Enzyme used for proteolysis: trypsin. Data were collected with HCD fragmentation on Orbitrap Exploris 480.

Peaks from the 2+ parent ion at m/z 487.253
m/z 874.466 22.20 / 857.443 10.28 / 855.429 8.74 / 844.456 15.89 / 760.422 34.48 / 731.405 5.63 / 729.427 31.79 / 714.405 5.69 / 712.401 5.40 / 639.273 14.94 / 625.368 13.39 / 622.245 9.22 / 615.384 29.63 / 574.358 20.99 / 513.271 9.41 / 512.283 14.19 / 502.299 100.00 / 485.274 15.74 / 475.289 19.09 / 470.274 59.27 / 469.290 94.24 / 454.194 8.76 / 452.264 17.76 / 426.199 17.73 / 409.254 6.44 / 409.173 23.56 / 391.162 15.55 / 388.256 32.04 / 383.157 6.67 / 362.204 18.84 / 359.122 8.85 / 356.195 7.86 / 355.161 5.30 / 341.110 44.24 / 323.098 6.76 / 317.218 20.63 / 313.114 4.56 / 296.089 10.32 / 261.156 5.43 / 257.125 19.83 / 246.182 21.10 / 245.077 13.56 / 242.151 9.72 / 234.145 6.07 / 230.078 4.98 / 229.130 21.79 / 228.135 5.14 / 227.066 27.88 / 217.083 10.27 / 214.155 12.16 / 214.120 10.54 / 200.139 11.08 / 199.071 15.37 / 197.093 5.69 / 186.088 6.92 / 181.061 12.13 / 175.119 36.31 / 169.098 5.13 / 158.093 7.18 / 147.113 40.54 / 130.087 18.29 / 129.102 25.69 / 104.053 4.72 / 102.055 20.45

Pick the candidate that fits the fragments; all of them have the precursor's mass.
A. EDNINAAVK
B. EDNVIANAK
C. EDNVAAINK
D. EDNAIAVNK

Best fit: A
b and y ions matched in the spectrum: 10 for A, 6 for B, 7 for C and 7 for D.

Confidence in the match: 99%
Peak labels: 147.113 is y1, 246.182 is y2, 317.218 is y3, 388.256 is y4, 502.299 is y5, 615.384 is y6, 729.427 is y7, 844.456 is y8, 245.077 is b2, 359.122 is b3, 129.102 is y1-H2O, 130.087 is y1-NH3, 485.274 is y5-NH3, 712.401 is y7-NH3, 227.066 is b2-H2O, 341.110 is b3-H2O, 454.194 is b4-H2O, 639.273 is b6-H2O, 102.055 is a1, 217.083 is a2, 158.093 is int. NA-CO, 186.088 is int. NA, 200.139 is int. NI-CO, 228.135 is int. NI, 230.078 is int. DN, 242.151 is int. AAV, 257.125 is int. NAA, 356.195 is int. NAAV